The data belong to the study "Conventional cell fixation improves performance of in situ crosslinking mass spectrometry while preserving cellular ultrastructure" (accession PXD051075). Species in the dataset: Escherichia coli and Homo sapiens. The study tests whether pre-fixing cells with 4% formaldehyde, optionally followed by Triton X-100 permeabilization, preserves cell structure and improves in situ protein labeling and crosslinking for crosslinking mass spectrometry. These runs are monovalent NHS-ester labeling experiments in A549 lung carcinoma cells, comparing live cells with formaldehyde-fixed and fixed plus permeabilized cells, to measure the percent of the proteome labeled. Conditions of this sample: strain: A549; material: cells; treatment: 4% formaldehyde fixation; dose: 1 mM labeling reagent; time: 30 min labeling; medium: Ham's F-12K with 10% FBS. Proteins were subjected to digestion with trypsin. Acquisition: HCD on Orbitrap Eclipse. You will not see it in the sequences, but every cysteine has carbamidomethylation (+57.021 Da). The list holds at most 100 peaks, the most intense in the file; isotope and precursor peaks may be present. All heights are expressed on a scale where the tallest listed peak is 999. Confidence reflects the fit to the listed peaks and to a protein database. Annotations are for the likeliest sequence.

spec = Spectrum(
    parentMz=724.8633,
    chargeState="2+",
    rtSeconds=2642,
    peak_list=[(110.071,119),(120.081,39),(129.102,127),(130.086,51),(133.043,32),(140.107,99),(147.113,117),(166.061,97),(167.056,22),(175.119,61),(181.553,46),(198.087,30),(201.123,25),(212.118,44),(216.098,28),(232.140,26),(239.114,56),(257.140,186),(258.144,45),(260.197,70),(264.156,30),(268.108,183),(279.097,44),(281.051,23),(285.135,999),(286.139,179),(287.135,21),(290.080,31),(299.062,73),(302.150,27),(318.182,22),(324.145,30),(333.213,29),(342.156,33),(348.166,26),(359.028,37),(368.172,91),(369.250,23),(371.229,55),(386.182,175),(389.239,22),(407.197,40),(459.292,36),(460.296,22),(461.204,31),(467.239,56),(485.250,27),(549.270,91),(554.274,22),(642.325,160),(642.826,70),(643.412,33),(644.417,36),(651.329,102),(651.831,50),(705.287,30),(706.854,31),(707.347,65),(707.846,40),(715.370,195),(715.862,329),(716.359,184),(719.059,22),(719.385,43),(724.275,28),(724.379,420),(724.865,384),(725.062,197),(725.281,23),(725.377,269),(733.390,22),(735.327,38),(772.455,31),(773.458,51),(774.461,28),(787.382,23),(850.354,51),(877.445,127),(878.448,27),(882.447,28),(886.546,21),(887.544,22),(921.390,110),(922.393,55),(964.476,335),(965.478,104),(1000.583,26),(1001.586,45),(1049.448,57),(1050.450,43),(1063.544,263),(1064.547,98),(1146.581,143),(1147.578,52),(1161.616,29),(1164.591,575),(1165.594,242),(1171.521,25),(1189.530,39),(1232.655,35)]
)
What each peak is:
147.11  y1 +K
260.20  y2 +I
389.24  y3 +E
549.27  y4 +C
733.39  y5 +K(+56.03)
877.45  y7 +GS
964.48  y8 +S
1063.54  y9 +V
1164.59  y10 +T
651.33  y11 2+ +H
285.14  b2 +FH
386.18  b3 +T
485.25  b4 +V
1189.53  b10
129.10  y1-H2O
130.09  y1-NH3
371.23  y3-H2O
1146.58  y10-H2O
642.33  y11-H2O 2+
368.17  b3-H2O
467.24  b4-H2O
554.27  b5-H2O
882.45  b8-H2O
1171.52  b10-H2O
257.14  a2
715.86  parent-H2O 2+
724.87  parent 2+
201.12  internal-TV
239.11  internal-HT
290.08  internal-CE
110.07  imm H
120.08  imm F
133.04  imm C(cam)
258.14  a2 13C
286.14  b2 13C
642.83  y11-H2O 2+ 13C
651.83  y11 2+ 13C
716.36  parent-H2O 2+ 13C
878.45  y7 13C
965.48  y8 13C
1064.55  y9 13C
1147.58  y10-H2O 13C
1165.59  y10 13C
Proposed sequence: FHTVSGSK(+56.03)CEIK, good
Elemental formula: C63H101N17O20S
Calculated monoisotopic mass: 1447.7130 Da
Precursor mass error: -0.6 ppm
Backbone bonds with an ion: 10 of 11
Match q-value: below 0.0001
Species: Homo sapiens
Observed mass: 1447.712 Da
Order not shown by the fragments: G6-S7